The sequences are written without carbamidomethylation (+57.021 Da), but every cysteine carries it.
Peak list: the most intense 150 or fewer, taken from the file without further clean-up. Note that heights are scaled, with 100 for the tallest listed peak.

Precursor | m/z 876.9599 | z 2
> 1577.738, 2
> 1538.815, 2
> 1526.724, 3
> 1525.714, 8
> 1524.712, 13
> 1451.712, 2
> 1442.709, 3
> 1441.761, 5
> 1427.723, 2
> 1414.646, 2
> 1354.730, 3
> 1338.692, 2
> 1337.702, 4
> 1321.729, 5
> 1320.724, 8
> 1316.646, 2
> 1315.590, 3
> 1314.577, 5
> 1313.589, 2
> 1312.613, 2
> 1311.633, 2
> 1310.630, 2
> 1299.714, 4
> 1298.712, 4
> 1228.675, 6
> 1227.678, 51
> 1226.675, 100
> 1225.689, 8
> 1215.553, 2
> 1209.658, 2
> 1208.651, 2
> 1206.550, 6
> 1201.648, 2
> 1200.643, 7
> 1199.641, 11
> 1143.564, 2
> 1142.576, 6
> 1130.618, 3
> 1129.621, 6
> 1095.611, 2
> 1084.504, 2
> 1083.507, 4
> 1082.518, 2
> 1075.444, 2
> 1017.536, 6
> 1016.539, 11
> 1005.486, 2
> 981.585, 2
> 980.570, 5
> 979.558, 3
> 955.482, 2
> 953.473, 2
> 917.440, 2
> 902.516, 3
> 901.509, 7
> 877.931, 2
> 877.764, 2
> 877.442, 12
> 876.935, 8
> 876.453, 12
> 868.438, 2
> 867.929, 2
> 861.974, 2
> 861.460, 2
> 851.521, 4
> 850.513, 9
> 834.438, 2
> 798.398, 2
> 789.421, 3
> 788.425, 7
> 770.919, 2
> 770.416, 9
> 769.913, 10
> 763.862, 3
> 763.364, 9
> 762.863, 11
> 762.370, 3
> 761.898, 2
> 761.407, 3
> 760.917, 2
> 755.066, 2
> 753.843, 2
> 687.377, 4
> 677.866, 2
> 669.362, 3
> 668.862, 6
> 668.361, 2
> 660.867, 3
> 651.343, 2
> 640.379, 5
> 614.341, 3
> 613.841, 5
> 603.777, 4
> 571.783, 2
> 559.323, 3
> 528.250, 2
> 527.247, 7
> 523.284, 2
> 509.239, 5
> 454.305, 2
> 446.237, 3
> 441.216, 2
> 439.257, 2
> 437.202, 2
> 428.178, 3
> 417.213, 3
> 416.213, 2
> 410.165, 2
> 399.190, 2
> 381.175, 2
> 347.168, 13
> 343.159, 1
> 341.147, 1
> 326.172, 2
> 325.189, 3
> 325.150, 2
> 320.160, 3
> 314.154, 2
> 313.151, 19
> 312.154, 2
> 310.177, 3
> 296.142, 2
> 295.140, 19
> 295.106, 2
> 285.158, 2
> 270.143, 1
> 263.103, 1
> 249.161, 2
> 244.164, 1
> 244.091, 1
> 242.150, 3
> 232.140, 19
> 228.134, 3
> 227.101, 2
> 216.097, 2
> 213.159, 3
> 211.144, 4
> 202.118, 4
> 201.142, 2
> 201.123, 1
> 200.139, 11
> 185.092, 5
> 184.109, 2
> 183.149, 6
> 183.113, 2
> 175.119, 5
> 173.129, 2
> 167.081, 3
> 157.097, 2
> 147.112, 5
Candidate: VDPSQPIDLTQLVN(+0.98)GR (0.99)
Mods: deamidation on N14
Molecular formula: C75H125N21O27
Calculated mass: 1751.9054 Da
Error: -0.1 ppm
Cleavages seen: 14 of 15
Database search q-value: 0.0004
Source protein: Large ribosomal subunit protein uL15m (MRPL15, Q9P015)
Residues: 110-125
Organism: Homo sapiens
Order taken from the database: V1-D2
Ion assignments: y11 = 1226.675 | y11 M+1 = 1227.678 | y2 = 232.140 | internal-PSQ-H2O = 295.140 | internal-PSQ = 313.151 | y3 = 347.168 | y9 = 1016.539 | y14²⁺ = 769.913 | y14²⁺ M+1 = 770.416 | y8 = 901.509 | b5 = 527.247 | y7 = 788.425 | y9 M+1 = 1017.536 | internal-PI-CO = 183.149 | y12-H2O²⁺ = 668.862 | y10 = 1129.621 | y11 M+2 = 1228.675 | internal-PS = 185.092 | y13 = 1441.761 | y11²⁺ = 613.841 | y1 = 175.119 | b5-H2O = 509.239 | y6 = 687.377 | y12-NH3 = 1337.702 | internal-PI = 211.144 | y5 = 559.323 | y12-H2O²⁺ M+1 = 669.362 | y4 = 446.237 | internal-LV = 213.159 | internal-QL = 242.150 | y14-NH3²⁺ = 761.407 | y11²⁺ M+1 = 614.341 | y10 M+1 = 1130.618 | y7 M+1 = 789.421 | y8 M+1 = 902.516 | y12 = 1354.730 | internal-PS-H2O = 167.081 | internal-DPSQ = 428.178 | y11-NH3 = 1209.658 | y14 = 1538.815 | b5 M+1 = 528.250 | y11-H2O = 1208.651 | internal-PSQ-H2O M+1 = 296.142 | b4-H2O = 381.175 | internal-PS-CO = 157.097 | internal-PID = 326.172 | internal-PSQ M+1 = 314.154 | b4 = 399.190 | internal-PSQPI = 523.284 | internal-PIDL = 439.257 | b3 = 312.154 | internal-SQ = 216.097 | internal-PIDLTQ = 668.361 | y14²⁺ M+2 = 770.919 | y12²⁺ = 677.866

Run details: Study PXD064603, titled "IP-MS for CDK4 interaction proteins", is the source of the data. The material is from Homo sapiens. Recorded for this sample: strain: HEK-293T; material: cells; genotype: Flag empty vector; treatment: anti-Flag immunoprecipitation; time: 48 h after transfection; extract: Flag M2-agarose pull-down, SDS-PAGE. The peptides come from proteins digested with trypsin. MS instrument: Orbitrap Fusion Lumos | fragmentation: HCD.